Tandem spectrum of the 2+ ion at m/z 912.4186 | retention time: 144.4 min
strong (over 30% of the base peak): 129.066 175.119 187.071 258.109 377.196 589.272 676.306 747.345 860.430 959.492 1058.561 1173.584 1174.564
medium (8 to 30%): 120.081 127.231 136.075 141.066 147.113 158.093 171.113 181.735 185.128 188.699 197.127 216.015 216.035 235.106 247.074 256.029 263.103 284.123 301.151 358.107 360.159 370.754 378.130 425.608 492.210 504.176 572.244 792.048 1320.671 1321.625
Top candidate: AGEMDFDVVIASPDAMR - 0.99
Modified residues: none; Chemical formula: C77H122N20O27S2; Monoisotopic mass: 1822.8230 Da; Explained intensity: 76%; Taxon: Proteus mirabilis; Measured neutral mass: 1822.823 Da
Explained peaks:
  377.196 y3
  860.430 y8
  747.345 y7
  959.492 y9
  258.109 b3
  175.119 y1
  676.306 y6
  1173.584 y11
  589.272 y5
  1058.561 y10
  129.066 b2
  187.071 int GE
  572.244 y5-NH3
  120.081 imm F
  185.128 int IA
  378.130 int DFD
  247.074 int MD
  263.103 int DF
  504.176 b5
  158.093 y1-NH3
  235.106 int DF-CO
  1320.671 y12
  284.123 int PDA

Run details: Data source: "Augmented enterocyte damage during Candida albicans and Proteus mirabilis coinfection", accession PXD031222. Organisms in this study: Candida albicans and Proteus mirabilis HI4320. The sample: strain: HI4320; medium: KBM cell culture medium; treatment: none (unconditioned medium); time: 5 h. Protease for the digest: trypsin. Spectrometer: Q Exactive HF.